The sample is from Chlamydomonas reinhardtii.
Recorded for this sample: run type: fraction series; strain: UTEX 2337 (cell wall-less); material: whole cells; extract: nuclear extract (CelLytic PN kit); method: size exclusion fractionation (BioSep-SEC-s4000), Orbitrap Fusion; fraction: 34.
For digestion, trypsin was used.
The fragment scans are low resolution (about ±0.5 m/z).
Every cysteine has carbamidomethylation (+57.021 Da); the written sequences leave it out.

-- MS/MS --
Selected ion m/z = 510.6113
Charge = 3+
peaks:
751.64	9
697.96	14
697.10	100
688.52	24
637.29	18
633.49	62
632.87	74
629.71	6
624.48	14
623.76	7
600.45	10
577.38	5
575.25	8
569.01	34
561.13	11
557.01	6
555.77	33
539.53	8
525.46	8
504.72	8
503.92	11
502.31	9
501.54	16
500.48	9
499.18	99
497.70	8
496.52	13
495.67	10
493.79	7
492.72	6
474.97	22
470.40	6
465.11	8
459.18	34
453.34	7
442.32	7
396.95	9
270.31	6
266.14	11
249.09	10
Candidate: HQQSGTVPRPAVPR (confidence 0.99)
Mods: none
Molecular formula: C65H108N24O19
Precursor error: -6.7 ppm
Residues whose order the peaks leave open: G5-V7, P8-R9, A11-V12, P13-R14
Annotation: 249.09 b2-NH3; 266.14 b2; 396.95 y7++; 442.32 y4; 465.11 y13+++; 496.52 b9++; 525.46 y10++; 539.53 y5; 569.01 y11++; 629.71 b12++; 632.87 y12++; 697.10 y13++